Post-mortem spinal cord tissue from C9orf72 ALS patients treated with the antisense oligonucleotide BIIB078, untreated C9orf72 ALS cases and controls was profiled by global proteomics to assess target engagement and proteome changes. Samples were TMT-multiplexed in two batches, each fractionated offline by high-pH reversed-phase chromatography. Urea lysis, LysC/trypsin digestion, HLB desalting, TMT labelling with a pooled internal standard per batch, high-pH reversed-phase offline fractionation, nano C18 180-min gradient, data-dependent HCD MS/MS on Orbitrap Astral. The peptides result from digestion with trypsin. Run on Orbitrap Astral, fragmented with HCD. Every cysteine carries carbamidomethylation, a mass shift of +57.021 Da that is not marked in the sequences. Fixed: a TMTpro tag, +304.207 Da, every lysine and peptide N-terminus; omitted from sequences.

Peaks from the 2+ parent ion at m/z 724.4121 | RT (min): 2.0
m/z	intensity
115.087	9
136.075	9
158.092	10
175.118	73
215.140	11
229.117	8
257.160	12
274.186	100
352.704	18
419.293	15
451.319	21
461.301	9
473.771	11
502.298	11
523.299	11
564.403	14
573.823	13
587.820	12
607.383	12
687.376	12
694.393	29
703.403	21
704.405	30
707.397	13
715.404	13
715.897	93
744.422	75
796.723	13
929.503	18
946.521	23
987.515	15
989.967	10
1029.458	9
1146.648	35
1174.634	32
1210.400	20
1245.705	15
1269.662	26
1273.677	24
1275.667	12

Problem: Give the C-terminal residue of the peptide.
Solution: Arginine, i.e. R.

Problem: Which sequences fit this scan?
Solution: RQDLEVEVR
Assignment confidence: 99%

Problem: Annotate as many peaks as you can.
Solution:
274.186 → y2
715.897 → prec-NH3(2+)
744.422 → y6
175.118 → y1
1174.634 → b7
704.405 → b3
946.521 → b5
929.503 → b5-NH3
987.515 → y8
715.404 → prec-H2O(2+)
687.376 → b3-NH3
257.160 → y2-NH3
587.820 → b7(2+)
523.299 → b6(2+)
502.298 → y4
473.771 → b5(2+)
158.092 → y1-NH3
229.117 → int. DL

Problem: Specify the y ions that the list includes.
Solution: y1, y2, y4, y6 and y8.

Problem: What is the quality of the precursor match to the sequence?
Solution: -1.3 ppm, based on a calculated m/z of 724.4130.

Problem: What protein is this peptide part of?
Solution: Extended synaptotagmin-2 (ESYT2, A0FGR8), residues 597 to 605.